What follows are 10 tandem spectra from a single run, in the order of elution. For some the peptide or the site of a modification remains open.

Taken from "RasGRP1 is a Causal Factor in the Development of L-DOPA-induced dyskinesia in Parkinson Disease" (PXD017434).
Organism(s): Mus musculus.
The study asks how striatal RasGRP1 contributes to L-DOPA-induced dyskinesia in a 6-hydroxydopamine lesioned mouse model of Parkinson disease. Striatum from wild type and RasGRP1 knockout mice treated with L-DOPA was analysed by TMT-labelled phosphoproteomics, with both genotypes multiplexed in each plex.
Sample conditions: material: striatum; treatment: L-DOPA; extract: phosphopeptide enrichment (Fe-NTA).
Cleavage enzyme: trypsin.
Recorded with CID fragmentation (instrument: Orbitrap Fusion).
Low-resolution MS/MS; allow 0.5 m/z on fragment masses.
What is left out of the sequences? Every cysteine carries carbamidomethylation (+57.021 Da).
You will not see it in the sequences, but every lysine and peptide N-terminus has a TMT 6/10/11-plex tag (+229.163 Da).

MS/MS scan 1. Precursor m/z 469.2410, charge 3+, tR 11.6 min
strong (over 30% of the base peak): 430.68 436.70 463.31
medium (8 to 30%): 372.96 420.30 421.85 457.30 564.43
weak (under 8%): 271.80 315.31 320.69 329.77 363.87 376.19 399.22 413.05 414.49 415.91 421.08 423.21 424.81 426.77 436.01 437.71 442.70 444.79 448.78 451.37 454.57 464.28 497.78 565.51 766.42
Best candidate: RSS(ph)SDTSK (weak, 50%) / RS(ph)SSDTSK (weak, 50%)
Protein's organism: Mus musculus
What each peak is (top candidate): 376.19 y1, 463.31 y2, 564.43 y3, 421.85 b5(2+), 271.80 b3-98(2+), 315.31 b4-98(2+), 372.96 b5-98(2+), 436.70 p-98(3+), 464.28 y2 iso1, 565.51 y3 iso1

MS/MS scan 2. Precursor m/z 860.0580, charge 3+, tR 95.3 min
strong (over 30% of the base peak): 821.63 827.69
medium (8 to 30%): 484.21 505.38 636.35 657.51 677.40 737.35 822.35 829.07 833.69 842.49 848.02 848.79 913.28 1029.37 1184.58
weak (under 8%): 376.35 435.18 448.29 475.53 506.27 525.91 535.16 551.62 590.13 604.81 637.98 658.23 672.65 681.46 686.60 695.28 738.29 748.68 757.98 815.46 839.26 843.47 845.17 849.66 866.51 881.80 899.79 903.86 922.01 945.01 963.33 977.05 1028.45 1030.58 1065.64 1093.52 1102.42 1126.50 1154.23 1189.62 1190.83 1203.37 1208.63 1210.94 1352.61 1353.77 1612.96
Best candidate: TTRS(ph)PDTSAYCYETMEK (moderate, 80%) / T(ph)TRSPDTSAYCYETMEK (very weak, 10%) / TT(ph)RSPDTSAYCYETMEK (very weak, 5%)
Protein's organism: Mus musculus
What each peak is (top candidate): 376.35 y1, 505.38 y2, 636.35 y3, 866.51 y5, 1189.62 y7, 1352.61 y8, 484.21 b6(2+), 695.28 b10(2+), 657.51 b4-98, 435.18 b6-98(2+), 1208.63 b9-18, 604.81 b9-18(2+), 848.02 b12-18(2+), 1028.45 b15-18(2+), 737.35 y4 or b4-18, 1029.37 y6 or b15-17(2+), 827.69 p-98(3+), 506.27 y2 iso1

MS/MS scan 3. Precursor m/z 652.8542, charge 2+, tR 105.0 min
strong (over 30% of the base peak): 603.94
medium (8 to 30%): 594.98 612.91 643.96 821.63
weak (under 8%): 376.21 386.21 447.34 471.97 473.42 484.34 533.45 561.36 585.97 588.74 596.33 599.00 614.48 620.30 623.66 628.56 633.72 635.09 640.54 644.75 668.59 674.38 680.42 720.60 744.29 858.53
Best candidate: SS(ph)FLNAK (weak, 55%) / S(ph)SFLNAK (weak, 45%)
Protein's organism: Mus musculus
What each peak is (top candidate): 376.21 y1, 447.34 y2, 561.36 y3, 674.38 y4, 821.63 y5, 386.21 b2-98, 533.45 b3-98, 603.94 p-98(2+), 643.96 p-18(2+)

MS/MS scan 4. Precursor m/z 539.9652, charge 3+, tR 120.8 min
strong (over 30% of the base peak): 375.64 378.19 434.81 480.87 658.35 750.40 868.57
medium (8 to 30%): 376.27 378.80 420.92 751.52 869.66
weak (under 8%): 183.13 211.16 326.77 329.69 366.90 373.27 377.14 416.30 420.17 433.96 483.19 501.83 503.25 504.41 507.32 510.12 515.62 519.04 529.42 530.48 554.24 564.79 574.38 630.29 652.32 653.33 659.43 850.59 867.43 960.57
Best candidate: SVIEPLPVT(ph)PTR (very strong, 98%)
Chemical formula: C67[13C]4H122N16[15N]O23P
Bond coverage: 4 of 11
Protein's organism: Mus musculus
What each peak is: 373.27 y3, 750.40 y6, 375.64 y6(2+), 960.57 y8, 480.87 y8(2+), 529.42 b3, 658.35 b4, 868.57 b6, 434.81 b6(2+), 326.77 y6-98(2+), 507.32 p-98(3+), 530.48 b3 iso1, 659.43 b4 iso1, 751.52 y6 iso1, 869.66 b6 iso1

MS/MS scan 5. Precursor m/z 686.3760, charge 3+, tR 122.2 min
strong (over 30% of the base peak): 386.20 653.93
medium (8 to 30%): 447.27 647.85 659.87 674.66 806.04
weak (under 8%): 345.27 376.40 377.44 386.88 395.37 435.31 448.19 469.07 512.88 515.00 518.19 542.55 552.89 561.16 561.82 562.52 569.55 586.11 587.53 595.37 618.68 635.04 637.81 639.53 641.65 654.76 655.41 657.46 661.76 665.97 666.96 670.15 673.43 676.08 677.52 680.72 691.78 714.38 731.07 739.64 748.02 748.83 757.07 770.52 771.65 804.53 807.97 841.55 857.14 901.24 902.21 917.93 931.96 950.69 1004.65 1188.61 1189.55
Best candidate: DKS(ph)PSSLLEDAK (very strong, 98%)
Chemical formula: C78[13C]12H153N17[15N]3O31P
Bond coverage: 6 of 11
Protein's organism: Mus musculus
What each peak is: 376.40 y1, 447.27 y2, 804.53 y5, 1004.65 y7, 1188.61 y9, 345.27 b1, 806.04 b10(2+), 771.65 b3-98, 386.20 b3-98(2+), 635.04 b8-98(2+), 757.07 b10-98(2+), 653.93 p-98(3+), 448.19 y2 iso1, 1189.55 y9 iso1

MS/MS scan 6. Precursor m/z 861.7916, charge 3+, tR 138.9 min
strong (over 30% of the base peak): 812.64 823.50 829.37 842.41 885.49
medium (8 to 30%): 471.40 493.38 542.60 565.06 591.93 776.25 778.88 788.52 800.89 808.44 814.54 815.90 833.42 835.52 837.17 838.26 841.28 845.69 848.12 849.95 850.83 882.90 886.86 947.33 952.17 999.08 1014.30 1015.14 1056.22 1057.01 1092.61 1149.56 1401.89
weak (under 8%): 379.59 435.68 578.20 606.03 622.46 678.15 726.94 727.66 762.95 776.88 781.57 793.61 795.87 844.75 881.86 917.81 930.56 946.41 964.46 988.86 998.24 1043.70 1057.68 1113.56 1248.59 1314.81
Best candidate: KTS(ph)LDVSNSVEPGFLAPGAR (moderate, 70%) / KT(ph)SLDVSNSVEPGFLAPGAR (very weak, 30%)
Protein's organism: Mus musculus
What each peak is (top candidate): 471.40 y5, 788.52 y8, 885.49 y9, 1113.56 y11, 1314.81 y13, 1401.89 y14, 808.44 y16(2+), 999.08 y19(2+), 1057.01 b15(2+), 379.59 b3-98(2+), 435.68 b4-98(2+), 493.38 b5-98(2+), 800.89 b11-98(2+), 1043.70 b16-98(2+), 542.60 b5(2+) or b6-98(2+), 591.93 b6(2+) or y12-18(2+), 841.28 b11-18(2+) or b11-17(2+), 849.95 b11(2+) or b12-98(2+), 829.37 p-98(3+)

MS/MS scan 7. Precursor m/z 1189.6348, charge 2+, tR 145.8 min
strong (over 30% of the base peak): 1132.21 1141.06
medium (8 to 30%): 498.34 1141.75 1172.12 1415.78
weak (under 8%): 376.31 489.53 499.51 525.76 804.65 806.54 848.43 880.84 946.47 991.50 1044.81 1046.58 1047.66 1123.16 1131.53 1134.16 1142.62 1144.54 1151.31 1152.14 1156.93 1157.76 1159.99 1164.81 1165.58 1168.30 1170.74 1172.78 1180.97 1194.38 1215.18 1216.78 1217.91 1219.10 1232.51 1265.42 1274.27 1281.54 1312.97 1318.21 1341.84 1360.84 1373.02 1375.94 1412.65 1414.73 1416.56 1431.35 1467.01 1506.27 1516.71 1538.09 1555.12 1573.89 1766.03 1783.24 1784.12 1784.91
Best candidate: QAS(ph)PLGTPTPEADTTLLK (strong, 85%)
Chemical formula: C96[13C]8H175N22[15N]2O36P
Bond coverage: 5 of 17
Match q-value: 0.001
Protein's organism: Mus musculus
What each peak is: 376.31 y1, 489.53 y2, 804.65 y5, 1783.24 y15, 806.54 b5, 1766.03 y15-17, 498.34 b3-98, 946.47 b7-18, 1144.54 b9-18, 1360.84 a11, 1141.06 p-98(2+), 499.51 b3-98 iso1, 1784.12 y15 iso1

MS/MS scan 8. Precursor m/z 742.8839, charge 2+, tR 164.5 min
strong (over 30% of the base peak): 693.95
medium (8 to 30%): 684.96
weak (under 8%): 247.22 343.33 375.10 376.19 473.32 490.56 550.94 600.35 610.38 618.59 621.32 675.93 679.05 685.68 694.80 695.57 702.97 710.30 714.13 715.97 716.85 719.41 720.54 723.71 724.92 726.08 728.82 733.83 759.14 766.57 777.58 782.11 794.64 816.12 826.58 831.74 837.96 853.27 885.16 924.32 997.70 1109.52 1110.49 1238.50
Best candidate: LFMSS(ph)FSK (weak, 55%) / LFMS(ph)SFSK (weak, 40%)
Protein's organism: Mus musculus
What each peak is (top candidate): 610.38 y3, 621.32 b3, 1109.52 b7, 473.32 b2-17, 693.95 p-98(2+), 733.83 p-18(2+)

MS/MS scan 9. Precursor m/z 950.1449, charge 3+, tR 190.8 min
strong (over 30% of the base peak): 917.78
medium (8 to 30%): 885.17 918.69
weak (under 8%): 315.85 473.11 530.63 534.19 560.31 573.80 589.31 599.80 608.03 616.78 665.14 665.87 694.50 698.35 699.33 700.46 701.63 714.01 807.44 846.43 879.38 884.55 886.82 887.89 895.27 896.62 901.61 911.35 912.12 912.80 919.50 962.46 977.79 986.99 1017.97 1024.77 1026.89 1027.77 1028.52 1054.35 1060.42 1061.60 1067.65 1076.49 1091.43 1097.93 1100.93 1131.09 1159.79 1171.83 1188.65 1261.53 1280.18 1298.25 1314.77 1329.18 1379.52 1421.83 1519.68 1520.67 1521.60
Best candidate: GSVGPAPS(ph)LSELDLRPPS(ph)PINLSR (weak, 45%) / GSVGPAPSLS(ph)ELDLRPPS(ph)PINLSR (very weak, 35%)
What each peak is (top candidate): 699.33 y6, 1060.42 y9, 698.35 b6, 1519.68 b13, 1421.83 b13-98, 846.43 b15-98(2+), 917.78 p-98(3+), 700.46 y6 iso1, 1520.67 b13 iso1

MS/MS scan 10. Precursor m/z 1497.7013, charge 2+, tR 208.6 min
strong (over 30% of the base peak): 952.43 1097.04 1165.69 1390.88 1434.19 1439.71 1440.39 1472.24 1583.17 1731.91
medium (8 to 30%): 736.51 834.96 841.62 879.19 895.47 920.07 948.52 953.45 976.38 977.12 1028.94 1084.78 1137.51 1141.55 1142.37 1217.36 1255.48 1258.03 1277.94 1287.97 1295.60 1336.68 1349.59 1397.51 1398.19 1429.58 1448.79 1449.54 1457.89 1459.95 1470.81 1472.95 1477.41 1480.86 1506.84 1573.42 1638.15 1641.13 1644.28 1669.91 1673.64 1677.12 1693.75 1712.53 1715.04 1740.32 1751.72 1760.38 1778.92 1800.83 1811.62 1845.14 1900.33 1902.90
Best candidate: YVEDTDGSS(ph)PEDLMAVLTGAEEK (moderate, 65%) / YVEDTDGS(ph)SPEDLMAVLTGAEEK (very weak, 20%)
Protein's organism: Mus musculus
What each peak is (top candidate): 976.38 y7, 1277.94 y10, 1390.88 y11, 1731.91 y14, 736.51 b4, 952.43 b6, 1800.83 y15-98, 1165.69 b9-98, 1448.79 p-98(2+), 953.45 b6 iso1